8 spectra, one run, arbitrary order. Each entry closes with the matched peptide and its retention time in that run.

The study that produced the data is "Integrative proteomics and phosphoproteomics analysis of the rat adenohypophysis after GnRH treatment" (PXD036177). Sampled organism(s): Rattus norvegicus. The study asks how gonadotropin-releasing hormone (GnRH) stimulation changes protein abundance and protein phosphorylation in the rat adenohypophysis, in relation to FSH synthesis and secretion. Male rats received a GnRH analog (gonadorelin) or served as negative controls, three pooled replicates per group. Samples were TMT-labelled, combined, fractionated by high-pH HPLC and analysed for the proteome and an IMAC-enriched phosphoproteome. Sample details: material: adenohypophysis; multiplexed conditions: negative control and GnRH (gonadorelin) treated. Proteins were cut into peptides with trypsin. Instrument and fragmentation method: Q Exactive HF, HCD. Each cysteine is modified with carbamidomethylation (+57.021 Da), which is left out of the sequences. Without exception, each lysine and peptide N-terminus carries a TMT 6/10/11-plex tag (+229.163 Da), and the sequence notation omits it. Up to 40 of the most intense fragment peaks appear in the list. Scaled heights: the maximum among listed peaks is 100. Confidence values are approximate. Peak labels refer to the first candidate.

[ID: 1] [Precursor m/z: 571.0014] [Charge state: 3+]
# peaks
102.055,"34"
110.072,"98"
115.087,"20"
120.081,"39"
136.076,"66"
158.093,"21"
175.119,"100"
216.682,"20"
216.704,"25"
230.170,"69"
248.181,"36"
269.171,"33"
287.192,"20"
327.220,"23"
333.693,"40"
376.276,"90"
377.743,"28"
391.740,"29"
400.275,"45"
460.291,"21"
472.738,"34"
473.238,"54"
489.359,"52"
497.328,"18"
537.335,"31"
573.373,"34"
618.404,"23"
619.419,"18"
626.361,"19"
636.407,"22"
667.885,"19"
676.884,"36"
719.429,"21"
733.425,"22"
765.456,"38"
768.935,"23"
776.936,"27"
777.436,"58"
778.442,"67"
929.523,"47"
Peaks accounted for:
ion	m/z
imm E	102.055
y1-NH3	158.093
y1	175.119
intact tag	230.170
b1	287.192
b4^2+	327.220
b5^2+	391.740
y4	460.291
b3	497.328
y5	573.373
b9^2+	626.361
b4-NH3	636.407
b10-H2O^2+	667.885
b10^2+	676.884
b11^2+	733.425
b5-NH3	765.456
b12^2+	768.935
y8	929.523
Shortlist:
#1 GPLREPCVLTLAR, confident
Retention time: 37.8 min

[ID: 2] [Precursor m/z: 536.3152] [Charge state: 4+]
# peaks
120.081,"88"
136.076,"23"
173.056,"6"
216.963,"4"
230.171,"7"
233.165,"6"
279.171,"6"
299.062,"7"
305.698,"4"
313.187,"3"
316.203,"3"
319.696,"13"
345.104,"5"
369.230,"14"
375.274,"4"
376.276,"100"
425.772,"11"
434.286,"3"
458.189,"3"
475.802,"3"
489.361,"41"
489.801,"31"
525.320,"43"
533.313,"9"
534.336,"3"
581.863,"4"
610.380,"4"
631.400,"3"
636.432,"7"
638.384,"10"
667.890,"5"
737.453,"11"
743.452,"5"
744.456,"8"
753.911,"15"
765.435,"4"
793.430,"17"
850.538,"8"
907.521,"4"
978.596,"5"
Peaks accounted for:
ion	m/z
imm F	120.081
int. GD	173.056
intact tag	230.171
int. LQA	313.187
b4^2+	319.696
int. GDGD	345.104
b5^2+	369.230
y1	376.276
b6^2+	425.772
y2	489.361
b7^2+	489.801
b8^2+	525.320
b9^2+	581.863
y3	636.432
b4	638.384
b11^2+	667.890
b5	737.453
b13^2+	753.911
b6	850.538
b7	978.596
Shortlist:
#1 LGTHVLQALGDGDFIK, confident
Retention time: 48.2 min

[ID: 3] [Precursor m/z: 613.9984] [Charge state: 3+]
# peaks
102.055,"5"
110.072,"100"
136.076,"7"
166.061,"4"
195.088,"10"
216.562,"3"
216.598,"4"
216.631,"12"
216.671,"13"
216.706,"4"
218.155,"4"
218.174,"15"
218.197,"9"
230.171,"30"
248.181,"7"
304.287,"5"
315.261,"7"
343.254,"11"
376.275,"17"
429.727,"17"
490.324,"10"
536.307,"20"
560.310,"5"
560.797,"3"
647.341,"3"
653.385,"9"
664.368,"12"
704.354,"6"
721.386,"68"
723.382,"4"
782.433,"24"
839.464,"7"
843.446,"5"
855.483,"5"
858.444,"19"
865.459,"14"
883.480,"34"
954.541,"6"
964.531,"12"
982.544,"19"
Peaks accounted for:
ion	m/z
imm E	102.055
imm H	110.072
imm Y	136.076
int. HG	195.088
intact tag	230.171
a1	315.261
b1	343.254
y1	376.275
y5^2+	429.727
b2	490.324
y2	536.307
b7^2+	560.310
y3-NH3	647.341
b3	653.385
y3	664.368
y4-NH3	704.354
y4	721.386
b4	782.433
a5	855.483
y5	858.444
b5-H2O	865.459
b5	883.480
b6-H2O	964.531
b6	982.544
Shortlist:
#1 IFYETVHGQCK, confident
Retention time: 33.3 min

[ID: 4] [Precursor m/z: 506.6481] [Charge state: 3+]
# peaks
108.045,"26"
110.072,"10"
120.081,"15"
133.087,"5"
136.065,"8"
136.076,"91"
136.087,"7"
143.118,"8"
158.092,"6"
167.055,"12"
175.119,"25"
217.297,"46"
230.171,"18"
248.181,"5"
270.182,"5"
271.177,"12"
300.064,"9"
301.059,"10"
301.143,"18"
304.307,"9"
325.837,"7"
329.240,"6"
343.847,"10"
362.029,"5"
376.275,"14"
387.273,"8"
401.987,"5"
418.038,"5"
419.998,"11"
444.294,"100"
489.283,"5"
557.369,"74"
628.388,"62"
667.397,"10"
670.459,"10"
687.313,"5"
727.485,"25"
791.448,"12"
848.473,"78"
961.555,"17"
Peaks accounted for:
ion	m/z
imm Y	136.076
y1-NH3	158.092
y1	175.119
intact tag	230.171
int. LGV	270.182
y2-NH3	271.177
b1	329.240
y3	387.273
y4	444.294
b4	628.388
y6	670.459
y7	727.485
b5	791.448
b6	848.473
b7	961.555
Shortlist:
#1 VLDAYGLLGVLR, confident
Retention time: 54.2 min

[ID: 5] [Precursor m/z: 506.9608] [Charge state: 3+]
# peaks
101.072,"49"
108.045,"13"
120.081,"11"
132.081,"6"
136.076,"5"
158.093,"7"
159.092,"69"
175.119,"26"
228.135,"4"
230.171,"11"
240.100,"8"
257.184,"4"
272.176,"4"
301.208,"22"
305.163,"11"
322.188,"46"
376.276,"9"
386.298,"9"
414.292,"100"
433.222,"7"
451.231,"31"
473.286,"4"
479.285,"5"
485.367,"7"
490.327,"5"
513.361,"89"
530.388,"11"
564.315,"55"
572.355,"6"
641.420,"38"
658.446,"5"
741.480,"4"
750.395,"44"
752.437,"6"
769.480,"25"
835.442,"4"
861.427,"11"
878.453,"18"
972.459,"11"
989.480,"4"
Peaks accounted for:
ion	m/z
imm Q	101.072
imm F	120.081
y1-NH3	158.093
imm W	159.092
y1	175.119
int. VQ	228.135
intact tag	230.171
b1	301.208
y2-NH3	305.163
y2	322.188
a2	386.298
b2	414.292
y3-H2O	433.222
y3	451.231
a3	485.367
b3	513.361
y4	564.315
b4	641.420
a5	741.480
y5	750.395
b5	769.480
y6-NH3	861.427
y6	878.453
y7-NH3	989.480
Shortlist:
#1 ALVQQWLEFR, confident
Retention time: 50.2 min

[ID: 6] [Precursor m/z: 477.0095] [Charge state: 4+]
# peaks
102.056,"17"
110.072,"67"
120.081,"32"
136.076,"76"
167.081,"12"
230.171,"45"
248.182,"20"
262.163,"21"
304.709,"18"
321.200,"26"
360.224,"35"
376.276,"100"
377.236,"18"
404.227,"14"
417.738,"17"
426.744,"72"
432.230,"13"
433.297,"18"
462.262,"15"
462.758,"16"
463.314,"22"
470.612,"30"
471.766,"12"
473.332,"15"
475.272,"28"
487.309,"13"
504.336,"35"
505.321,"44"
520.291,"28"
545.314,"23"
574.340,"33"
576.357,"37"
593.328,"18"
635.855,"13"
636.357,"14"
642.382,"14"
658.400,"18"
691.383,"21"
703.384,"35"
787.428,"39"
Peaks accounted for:
ion	m/z
imm E	102.056
imm H	110.072
imm Y	136.076
intact tag	230.171
y1	376.276
y6-H2O^2+	462.758
y6^2+	471.766
y2-H2O	487.309
y2	505.321
y7^2+	520.291
y3	642.382
b5	703.384
Shortlist:
#1 SLSEGYPTAQHEK, confident
Retention time: 22.5 min

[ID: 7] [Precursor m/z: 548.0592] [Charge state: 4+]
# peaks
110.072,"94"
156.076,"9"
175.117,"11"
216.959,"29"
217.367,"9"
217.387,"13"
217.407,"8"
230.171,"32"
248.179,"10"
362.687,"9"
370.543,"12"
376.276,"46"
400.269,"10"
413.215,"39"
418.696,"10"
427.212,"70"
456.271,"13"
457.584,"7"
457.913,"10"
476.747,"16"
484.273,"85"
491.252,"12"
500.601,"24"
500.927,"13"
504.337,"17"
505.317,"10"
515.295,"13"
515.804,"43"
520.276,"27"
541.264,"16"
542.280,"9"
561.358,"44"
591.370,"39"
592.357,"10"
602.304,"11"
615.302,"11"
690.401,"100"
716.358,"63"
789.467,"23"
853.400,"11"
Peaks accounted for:
ion	m/z
imm H	110.072
intact tag	230.171
b6^3+	370.543
y1	376.276
b8^3+	457.584
b9^3+	500.601
y2	504.337
y3	591.370
b4	615.302
Shortlist:
#1 CPAGHKFNEVSQK, confident
Probable co-eluting peptide: GWENHVEGQK/3 at m/z 547.96, with y3 561.358, y4 690.401, b4 716.358, y5 789.467
Retention time: 21.7 min

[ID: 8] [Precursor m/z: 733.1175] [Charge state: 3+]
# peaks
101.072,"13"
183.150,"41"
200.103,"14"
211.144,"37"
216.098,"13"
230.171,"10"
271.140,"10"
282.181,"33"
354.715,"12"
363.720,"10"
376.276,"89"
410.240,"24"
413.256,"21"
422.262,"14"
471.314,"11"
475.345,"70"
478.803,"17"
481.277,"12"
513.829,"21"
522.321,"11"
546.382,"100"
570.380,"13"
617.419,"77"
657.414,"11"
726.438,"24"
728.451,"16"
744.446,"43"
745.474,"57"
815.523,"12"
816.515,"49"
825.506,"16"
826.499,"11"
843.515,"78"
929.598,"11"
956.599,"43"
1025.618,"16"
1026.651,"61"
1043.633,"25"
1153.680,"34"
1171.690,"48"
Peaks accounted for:
ion	m/z
imm Q	101.072
int. PL-CO	183.150
int. AQ	200.103
int. PL	211.144
int. SQ	216.098
intact tag	230.171
int. AQA	271.140
int. PLA	282.181
y1	376.276
int. QPLA	410.240
b2	471.314
y2	475.345
int. PLAQA	481.277
y8^2+	513.829
y3	546.382
b3	570.380
y4	617.419
b4	657.414
b5-H2O	726.438
y5-NH3	728.451
b5	744.446
y5	745.474
a6	815.523
y6	816.515
b6-H2O	825.506
b6	843.515
y7	929.598
b7	956.599
b8-H2O	1025.618
y8	1026.651
b8	1043.633
b9-H2O	1153.680
b9	1171.690
Shortlist:
#1 LQVSSVLSQPLAQAAVK, confident
Retention time: 48.5 min